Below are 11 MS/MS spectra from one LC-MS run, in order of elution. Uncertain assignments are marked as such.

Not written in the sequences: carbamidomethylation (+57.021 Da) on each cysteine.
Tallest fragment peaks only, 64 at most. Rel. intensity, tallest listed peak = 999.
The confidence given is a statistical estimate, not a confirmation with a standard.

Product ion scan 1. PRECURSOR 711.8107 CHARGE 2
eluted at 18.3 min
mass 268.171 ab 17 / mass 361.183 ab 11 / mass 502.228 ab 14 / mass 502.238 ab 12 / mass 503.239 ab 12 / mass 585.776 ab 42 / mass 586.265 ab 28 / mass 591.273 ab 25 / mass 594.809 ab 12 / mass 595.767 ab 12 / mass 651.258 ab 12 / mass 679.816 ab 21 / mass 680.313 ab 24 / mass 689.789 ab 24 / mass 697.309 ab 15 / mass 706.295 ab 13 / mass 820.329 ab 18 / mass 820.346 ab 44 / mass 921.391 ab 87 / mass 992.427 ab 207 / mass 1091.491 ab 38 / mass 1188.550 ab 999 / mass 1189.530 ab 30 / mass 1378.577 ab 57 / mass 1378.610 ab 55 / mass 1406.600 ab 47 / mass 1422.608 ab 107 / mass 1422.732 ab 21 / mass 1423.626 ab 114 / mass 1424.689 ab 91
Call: SM(+15.99)PVATNDTEEGR
Probability: 0.99
Fragment ions: 361.183 -> y(3), 591.273 -> y(5), 706.295 -> y(6), 820.346 -> y(7), 921.391 -> y(8), 992.427 -> y(9), 1091.491 -> y(10), 1188.550 -> y(11), 502.228 -> b(5), 585.776 -> y(11)-18(2+), 586.265 -> y(11)-17(2+), 679.816 -> parent-64(2+), 1422.608 -> parent, 680.313 -> parent-64(2+) M+1

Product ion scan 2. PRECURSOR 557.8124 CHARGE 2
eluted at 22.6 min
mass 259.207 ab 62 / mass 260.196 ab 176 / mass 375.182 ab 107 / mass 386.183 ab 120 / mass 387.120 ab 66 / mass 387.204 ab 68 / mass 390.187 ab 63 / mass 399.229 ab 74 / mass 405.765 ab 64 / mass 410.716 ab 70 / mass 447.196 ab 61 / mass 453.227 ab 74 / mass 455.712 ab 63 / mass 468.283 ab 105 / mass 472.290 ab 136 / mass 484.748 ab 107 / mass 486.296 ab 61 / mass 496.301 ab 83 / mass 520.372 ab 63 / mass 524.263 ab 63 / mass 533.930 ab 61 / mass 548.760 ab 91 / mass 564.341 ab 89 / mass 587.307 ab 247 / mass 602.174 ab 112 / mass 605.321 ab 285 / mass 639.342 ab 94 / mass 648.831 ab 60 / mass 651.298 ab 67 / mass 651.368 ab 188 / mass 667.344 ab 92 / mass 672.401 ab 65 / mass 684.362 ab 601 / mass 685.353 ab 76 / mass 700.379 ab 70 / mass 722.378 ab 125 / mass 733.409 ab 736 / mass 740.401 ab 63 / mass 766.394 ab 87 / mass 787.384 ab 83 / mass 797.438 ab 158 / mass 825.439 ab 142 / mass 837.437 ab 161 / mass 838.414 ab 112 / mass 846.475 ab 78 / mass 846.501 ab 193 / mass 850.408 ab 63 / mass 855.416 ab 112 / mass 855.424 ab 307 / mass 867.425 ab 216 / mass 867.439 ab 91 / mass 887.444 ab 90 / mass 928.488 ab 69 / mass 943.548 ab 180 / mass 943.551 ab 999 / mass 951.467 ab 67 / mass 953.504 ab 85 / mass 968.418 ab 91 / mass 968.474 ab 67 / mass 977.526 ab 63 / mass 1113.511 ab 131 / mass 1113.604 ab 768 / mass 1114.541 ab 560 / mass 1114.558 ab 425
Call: GNPLKETDIK
Probability: 0.50
Competing matches: GNPLKETDLK [0.50]
Fragment ions under the best match: 260.196 -> y(2), 605.321 -> y(5), 733.409 -> y(6), 846.501 -> y(7), 943.548 -> y(8), 639.342 -> b(6), 740.401 -> b(7), 855.424 -> b(8), 484.748 -> b(9)(2+), 587.307 -> y(5)-18, 722.378 -> b(7)-18, 951.467 -> b(9)-17, 468.283 -> internal PLKE, 684.362 -> internal PLKETD

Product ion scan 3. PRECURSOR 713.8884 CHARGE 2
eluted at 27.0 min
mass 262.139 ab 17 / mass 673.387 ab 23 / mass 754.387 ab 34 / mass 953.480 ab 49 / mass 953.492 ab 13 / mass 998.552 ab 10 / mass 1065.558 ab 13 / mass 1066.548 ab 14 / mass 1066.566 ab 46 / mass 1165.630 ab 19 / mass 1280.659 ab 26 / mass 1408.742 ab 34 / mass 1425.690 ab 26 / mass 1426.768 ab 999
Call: NTGRPLDQALVDK
Probability: 0.99
Fragment ions: 262.139 -> y(2), 673.387 -> y(6), 998.552 -> y(9), 754.387 -> b(7), 953.480 -> b(9), 1066.566 -> b(10), 1165.630 -> b(11), 1280.659 -> b(12), 1426.768 -> parent

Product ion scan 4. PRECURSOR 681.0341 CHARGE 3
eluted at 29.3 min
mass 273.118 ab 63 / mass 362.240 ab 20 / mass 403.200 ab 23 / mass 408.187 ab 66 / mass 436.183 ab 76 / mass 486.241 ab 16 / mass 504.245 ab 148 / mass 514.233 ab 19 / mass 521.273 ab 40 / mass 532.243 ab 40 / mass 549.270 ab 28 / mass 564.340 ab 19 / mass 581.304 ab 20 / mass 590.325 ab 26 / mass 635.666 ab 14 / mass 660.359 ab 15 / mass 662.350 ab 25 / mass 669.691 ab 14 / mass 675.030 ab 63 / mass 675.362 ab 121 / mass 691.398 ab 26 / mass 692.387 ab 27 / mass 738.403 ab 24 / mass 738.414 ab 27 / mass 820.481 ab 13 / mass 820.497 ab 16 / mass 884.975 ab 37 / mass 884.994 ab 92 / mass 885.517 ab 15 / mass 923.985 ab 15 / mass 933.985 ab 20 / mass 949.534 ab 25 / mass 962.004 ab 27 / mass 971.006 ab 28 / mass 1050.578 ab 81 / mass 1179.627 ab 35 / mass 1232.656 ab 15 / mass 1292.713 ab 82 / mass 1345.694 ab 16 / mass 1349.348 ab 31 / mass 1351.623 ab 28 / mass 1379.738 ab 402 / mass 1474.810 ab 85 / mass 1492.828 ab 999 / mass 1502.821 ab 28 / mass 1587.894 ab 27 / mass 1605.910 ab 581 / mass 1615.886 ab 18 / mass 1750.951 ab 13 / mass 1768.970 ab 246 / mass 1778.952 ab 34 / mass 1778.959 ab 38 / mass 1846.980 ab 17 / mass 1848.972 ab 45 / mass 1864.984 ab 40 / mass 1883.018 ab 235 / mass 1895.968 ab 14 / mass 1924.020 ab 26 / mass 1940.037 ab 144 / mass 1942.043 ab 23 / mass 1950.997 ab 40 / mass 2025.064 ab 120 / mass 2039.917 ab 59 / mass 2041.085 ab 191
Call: TGNYIISIETEKQTTSKK
Probability: 0.99
Fragment ions: 362.240 -> y(3), 564.340 -> y(5), 692.387 -> y(6), 820.481 -> y(7), 949.534 -> y(8), 1050.578 -> y(9), 1179.627 -> y(10), 590.325 -> y(10)(2+), 1292.713 -> y(11), 1379.738 -> y(12), 1492.828 -> y(13), 1605.910 -> y(14), 1768.970 -> y(15), 884.994 -> y(15)(2+), 1883.018 -> y(16), 1940.037 -> y(17), 273.118 -> b(3), 436.183 -> b(4), 549.270 -> b(5), 662.350 -> b(6), 675.362 -> b(12)(2+), 581.304 -> y(10)-18(2+), 1474.810 -> y(13)-18, 738.403 -> y(13)-17(2+), 1587.894 -> y(14)-18, 1750.951 -> y(15)-18, 1864.984 -> y(16)-18, 962.004 -> y(17)-17(2+), 532.243 -> b(5)-17, 408.187 -> a(4), 521.273 -> a(5), 675.030 -> parent-18(3+), 2041.085 -> parent

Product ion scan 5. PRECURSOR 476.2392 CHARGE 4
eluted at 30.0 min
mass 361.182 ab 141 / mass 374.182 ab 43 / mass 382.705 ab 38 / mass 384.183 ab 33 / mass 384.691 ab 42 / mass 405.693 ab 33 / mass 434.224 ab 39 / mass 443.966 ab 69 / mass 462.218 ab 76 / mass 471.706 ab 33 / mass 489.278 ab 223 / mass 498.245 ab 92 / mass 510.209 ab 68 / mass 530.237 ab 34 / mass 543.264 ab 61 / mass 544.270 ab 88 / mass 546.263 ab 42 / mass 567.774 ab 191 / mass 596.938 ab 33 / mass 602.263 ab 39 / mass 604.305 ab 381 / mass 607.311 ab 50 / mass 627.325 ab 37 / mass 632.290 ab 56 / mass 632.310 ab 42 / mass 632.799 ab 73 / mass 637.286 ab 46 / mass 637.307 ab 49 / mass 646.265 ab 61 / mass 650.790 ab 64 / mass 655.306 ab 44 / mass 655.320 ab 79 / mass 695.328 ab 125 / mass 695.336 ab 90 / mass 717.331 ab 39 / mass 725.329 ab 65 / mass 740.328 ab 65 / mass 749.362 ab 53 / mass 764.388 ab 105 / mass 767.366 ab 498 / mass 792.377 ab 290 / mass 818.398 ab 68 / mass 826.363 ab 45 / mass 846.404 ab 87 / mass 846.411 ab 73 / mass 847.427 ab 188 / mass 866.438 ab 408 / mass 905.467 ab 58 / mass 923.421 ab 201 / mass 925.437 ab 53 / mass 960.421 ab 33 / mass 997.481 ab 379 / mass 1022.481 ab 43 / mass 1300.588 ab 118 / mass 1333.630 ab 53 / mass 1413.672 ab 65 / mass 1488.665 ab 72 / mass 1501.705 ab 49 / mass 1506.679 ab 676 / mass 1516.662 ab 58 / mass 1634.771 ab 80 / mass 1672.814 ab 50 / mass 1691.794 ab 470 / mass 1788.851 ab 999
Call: LPGKGWEHMVYDKADR
Probability: 0.99
Fragment ions: 361.182 -> y(3), 489.278 -> y(4), 604.305 -> y(5), 767.366 -> y(6), 384.183 -> y(6)(2+), 866.438 -> y(7), 997.481 -> y(8), 567.774 -> y(9)(2+), 632.290 -> y(10)(2+), 725.329 -> y(11)(2+), 1506.679 -> y(12), 1634.771 -> y(13), 1691.794 -> y(14), 846.404 -> y(14)(2+), 1788.851 -> y(15), 905.467 -> b(8), 1413.672 -> b(12), 749.362 -> y(6)-18, 1488.665 -> y(12)-18, 510.209 -> internal GWEH, 655.320 -> internal PGKGWE

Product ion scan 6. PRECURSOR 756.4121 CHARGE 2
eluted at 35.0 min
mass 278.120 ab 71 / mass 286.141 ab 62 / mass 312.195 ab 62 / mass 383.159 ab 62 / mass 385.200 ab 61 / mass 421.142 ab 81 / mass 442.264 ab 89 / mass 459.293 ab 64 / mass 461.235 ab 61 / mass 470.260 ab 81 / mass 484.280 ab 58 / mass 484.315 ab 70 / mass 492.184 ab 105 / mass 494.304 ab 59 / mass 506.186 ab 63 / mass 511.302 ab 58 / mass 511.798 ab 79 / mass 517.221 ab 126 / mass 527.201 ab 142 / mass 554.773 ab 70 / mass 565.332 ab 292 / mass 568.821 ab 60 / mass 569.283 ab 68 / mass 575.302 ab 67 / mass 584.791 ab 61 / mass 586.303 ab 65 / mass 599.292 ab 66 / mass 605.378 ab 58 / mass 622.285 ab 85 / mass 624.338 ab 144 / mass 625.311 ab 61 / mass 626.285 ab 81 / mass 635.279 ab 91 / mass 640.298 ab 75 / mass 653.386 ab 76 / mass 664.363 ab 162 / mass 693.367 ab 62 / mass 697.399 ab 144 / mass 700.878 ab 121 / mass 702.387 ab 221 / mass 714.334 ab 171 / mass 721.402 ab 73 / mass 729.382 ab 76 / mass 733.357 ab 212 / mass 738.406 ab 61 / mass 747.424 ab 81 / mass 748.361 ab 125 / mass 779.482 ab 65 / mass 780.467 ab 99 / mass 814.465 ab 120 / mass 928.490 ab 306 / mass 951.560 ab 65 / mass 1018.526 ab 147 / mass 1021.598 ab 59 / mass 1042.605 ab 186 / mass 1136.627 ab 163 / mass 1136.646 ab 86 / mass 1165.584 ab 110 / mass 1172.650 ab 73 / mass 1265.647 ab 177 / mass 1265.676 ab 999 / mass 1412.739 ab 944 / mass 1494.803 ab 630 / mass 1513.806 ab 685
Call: VFEDNKTLAFTVK
Probability: 0.99
Fragment ions: 494.304 -> y(4), 565.332 -> y(5), 779.482 -> y(7), 1021.598 -> y(9), 511.302 -> y(9)(2+), 1136.627 -> y(10), 568.821 -> y(10)(2+), 1265.676 -> y(11), 1412.739 -> y(12), 733.357 -> b(6), 1018.526 -> b(9), 1165.584 -> b(10), 624.338 -> y(11)-18(2+), 625.311 -> b(11)-17(2+), 506.186 -> internal FEDN

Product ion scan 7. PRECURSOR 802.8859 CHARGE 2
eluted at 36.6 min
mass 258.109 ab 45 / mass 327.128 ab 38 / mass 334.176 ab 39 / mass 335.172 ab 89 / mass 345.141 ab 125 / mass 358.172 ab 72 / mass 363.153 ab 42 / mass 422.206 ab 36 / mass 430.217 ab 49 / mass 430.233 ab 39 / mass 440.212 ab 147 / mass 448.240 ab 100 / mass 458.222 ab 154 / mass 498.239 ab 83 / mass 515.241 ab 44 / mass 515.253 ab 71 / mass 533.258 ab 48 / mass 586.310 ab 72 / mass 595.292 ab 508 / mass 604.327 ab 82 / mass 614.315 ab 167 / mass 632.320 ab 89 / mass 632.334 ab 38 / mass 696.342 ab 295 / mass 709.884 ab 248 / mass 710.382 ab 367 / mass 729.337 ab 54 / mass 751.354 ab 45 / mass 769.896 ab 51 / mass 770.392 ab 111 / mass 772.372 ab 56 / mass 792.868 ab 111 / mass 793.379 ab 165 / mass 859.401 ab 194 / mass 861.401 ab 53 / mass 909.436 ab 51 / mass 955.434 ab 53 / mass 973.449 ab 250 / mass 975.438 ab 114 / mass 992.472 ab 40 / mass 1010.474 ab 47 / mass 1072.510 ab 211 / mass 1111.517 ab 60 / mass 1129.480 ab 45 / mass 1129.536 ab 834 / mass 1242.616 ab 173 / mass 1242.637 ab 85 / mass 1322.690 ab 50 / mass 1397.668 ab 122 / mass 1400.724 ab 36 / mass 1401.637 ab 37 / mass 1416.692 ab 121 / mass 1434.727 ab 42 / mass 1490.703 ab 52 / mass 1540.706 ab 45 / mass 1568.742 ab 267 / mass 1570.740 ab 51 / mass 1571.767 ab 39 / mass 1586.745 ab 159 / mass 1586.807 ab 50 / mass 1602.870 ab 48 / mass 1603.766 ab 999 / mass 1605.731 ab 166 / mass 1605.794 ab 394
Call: TSSSLGVNYTPYMGK
Probability: 0.99
Fragment ions: 335.172 -> y(3), 498.239 -> y(4), 595.292 -> y(5), 696.342 -> y(6), 859.401 -> y(7), 973.449 -> y(8), 1072.510 -> y(9), 1129.536 -> y(10), 1242.616 -> y(11), 1416.692 -> y(13), 363.153 -> b(4), 533.258 -> b(6), 632.320 -> b(7), 909.436 -> b(9), 1010.474 -> b(10), 1401.637 -> b(13), 955.434 -> y(8)-18, 1111.517 -> y(10)-18, 258.109 -> b(3)-18, 345.141 -> b(4)-18, 458.222 -> b(5)-18, 515.241 -> b(6)-18, 614.315 -> b(7)-18, 729.337 -> b(8)-17, 992.472 -> b(10)-18, 604.327 -> a(7)

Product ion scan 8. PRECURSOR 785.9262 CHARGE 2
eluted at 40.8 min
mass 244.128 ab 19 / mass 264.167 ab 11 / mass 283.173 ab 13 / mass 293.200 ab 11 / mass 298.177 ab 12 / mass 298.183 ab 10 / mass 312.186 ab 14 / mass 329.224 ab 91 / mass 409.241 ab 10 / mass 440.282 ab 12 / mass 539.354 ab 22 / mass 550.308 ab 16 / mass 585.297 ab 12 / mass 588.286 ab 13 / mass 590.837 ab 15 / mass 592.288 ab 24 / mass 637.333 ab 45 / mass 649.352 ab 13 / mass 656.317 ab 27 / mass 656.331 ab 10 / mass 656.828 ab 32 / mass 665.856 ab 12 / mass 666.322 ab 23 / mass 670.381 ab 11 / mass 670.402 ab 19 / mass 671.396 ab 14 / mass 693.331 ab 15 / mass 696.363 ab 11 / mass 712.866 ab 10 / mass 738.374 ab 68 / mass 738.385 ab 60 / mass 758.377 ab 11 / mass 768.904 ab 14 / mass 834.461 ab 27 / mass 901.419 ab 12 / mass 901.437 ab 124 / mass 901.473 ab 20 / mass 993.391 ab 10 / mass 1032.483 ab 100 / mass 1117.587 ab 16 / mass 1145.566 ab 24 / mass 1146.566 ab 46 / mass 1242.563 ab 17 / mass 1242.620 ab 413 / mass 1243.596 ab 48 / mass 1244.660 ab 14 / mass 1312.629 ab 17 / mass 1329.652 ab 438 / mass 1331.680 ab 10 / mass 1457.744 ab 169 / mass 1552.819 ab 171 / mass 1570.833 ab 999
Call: LKSPIMYTSFVER
Probability: 0.99
Fragment ions: 550.308 -> y(4), 637.333 -> y(5), 738.374 -> y(6), 901.437 -> y(7), 1032.483 -> y(8), 1145.566 -> y(9), 1242.620 -> y(10), 1329.652 -> y(11), 1457.744 -> y(12), 329.224 -> b(3), 539.354 -> b(5), 670.402 -> b(6), 1312.629 -> y(11)-17, 656.317 -> y(11)-18(2+), 656.828 -> y(11)-17(2+), 312.186 -> b(3)-17, 409.241 -> b(4)-17, 1570.833 -> parent, 298.177 -> internal SPI, 693.331 -> internal PIMYTS

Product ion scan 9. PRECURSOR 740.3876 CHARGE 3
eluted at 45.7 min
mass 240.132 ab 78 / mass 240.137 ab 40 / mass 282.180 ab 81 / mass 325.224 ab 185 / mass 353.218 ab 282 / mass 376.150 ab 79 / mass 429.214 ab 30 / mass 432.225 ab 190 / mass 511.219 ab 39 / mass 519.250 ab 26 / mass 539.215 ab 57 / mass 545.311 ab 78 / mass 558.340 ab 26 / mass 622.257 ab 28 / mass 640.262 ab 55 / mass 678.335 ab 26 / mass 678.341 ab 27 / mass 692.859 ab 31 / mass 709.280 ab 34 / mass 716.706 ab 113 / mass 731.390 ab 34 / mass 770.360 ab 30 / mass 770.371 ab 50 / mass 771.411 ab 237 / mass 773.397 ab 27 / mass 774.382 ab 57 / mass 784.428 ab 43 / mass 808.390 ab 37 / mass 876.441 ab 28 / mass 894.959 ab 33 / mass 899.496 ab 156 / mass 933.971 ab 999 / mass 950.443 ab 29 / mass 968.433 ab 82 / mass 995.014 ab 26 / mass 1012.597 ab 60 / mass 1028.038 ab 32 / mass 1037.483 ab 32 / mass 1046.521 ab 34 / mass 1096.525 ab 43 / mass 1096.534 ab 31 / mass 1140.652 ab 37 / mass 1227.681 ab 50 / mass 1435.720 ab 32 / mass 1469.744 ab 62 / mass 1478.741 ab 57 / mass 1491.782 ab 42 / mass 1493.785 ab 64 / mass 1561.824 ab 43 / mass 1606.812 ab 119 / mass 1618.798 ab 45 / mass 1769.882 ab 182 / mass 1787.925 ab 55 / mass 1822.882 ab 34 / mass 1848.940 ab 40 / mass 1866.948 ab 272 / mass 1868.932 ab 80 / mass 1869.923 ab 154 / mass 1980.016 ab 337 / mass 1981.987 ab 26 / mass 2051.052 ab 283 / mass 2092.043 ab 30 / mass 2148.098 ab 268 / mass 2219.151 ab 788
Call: APAIPYDYTSQIKPELPGMK
Probability: 0.99
Fragment ions: 432.225 -> y(4), 545.311 -> y(5), 771.411 -> y(7), 899.496 -> y(8), 1012.597 -> y(9), 1140.652 -> y(10), 1227.681 -> y(11), 1491.782 -> y(13), 1606.812 -> y(14), 1769.882 -> y(15), 1866.948 -> y(16), 933.971 -> y(16)(2+), 1980.016 -> y(17), 2051.052 -> y(18), 2148.098 -> y(19), 716.706 -> y(19)(3+), 240.132 -> b(3), 353.218 -> b(4), 773.397 -> b(14)(2+), 1787.925 -> b(16), 876.441 -> y(15)-18(2+), 1848.940 -> y(16)-18, 325.224 -> a(4), 2219.151 -> parent, 282.180 -> internal PAI, 376.150 -> internal PYD, 539.215 -> internal PYDY, 640.262 -> internal PYDYT

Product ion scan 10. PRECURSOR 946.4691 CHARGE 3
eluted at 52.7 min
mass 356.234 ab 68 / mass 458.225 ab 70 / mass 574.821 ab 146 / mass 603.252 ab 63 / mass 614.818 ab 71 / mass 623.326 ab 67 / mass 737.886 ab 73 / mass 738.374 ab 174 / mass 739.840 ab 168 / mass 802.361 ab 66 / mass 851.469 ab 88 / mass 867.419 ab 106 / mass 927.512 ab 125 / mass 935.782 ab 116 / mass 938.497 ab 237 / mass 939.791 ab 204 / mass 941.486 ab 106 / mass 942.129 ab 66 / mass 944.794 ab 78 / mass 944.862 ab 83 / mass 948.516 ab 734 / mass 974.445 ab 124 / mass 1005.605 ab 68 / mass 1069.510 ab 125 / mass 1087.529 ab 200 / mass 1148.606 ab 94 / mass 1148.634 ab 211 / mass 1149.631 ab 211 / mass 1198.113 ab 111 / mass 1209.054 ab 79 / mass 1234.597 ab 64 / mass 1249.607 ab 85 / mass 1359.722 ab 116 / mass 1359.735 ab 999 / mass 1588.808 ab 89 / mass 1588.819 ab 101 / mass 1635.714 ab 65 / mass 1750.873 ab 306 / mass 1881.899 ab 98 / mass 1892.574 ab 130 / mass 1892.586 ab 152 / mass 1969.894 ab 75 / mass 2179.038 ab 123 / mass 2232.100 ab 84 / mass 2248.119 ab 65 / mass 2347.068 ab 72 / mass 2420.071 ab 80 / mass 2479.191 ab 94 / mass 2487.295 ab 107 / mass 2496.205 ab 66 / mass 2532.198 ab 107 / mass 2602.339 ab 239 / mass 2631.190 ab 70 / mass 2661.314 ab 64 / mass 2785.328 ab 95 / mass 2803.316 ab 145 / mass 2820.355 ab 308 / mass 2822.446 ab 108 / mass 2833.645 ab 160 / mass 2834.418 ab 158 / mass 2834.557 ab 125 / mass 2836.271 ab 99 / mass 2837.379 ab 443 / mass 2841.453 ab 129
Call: AASIDNSSDLIYNNPNPISLNFTAASK
Probability: 0.90
Fragment ions: 738.374 -> y(7), 851.469 -> y(8), 938.497 -> y(9), 1148.634 -> y(11), 574.821 -> y(11)(2+), 1359.722 -> y(13), 1750.873 -> y(16), 458.225 -> b(5), 974.445 -> b(10), 1087.529 -> b(11), 623.326 -> y(12)-17(2+), 2248.119 -> y(21)-18, 1069.510 -> b(11)-18, 1881.899 -> b(18)-18, 1149.631 -> y(11) M+1

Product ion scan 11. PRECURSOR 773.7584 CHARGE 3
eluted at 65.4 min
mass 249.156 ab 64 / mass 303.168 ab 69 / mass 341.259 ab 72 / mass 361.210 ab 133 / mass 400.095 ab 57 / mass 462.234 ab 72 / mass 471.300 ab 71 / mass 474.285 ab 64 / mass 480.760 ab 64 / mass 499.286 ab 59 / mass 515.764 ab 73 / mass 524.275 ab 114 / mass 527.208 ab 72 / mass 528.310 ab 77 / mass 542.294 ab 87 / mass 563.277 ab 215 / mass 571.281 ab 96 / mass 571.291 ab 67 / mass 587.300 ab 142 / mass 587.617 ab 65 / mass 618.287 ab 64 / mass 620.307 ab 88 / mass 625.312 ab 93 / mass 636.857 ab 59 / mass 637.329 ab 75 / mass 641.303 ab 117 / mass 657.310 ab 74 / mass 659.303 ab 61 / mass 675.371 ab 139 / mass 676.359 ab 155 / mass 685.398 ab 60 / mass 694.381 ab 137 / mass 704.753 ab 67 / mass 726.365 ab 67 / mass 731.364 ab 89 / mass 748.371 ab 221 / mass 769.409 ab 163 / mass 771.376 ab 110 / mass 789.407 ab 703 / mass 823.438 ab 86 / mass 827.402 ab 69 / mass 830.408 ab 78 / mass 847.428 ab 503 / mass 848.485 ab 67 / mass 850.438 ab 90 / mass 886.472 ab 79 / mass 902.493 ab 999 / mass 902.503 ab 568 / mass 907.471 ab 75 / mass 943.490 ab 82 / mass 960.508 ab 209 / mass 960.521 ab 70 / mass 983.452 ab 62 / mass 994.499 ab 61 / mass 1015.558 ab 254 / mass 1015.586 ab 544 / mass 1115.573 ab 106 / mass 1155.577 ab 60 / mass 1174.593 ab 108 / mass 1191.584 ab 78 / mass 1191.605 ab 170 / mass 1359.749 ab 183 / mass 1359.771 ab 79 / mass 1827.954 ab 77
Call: IYNATGQVISSGIILNNSIDVK
Probability: 0.99
Fragment ions: 361.210 -> y(3), 474.285 -> y(4), 675.371 -> y(6), 789.407 -> y(7), 902.493 -> y(8), 1015.586 -> y(9), 636.857 -> y(12)(2+), 1359.749 -> y(13), 462.234 -> b(4), 563.277 -> b(5), 620.307 -> b(6), 748.371 -> b(7), 847.428 -> b(8), 960.521 -> b(9), 1191.605 -> b(12), 499.286 -> y(9)-18(2+), 830.408 -> b(8)-17, 943.490 -> b(9)-17, 1174.593 -> b(12)-17, 1827.954 -> b(18)-18, 249.156 -> a(2)

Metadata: The biological material was derived from Chryseobacterium nematophagum. The study asks how Rhs toxin complexes (RtnA, RtnB, RtnC) of Chryseobacterium nematophagum are secreted and whether secretion depends on the type IX secretion system. Culture supernatant proteins (secretomes) from wild type and a T9SS mutant were compared by label-free proteomics, three replicates each. Sample conditions: material: culture supernatant (secreted proteins); genotype: wild type; time: overnight culture; extract: TCA precipitation. Enzyme used for proteolysis: trypsin. Which instrument? timsTOF HT.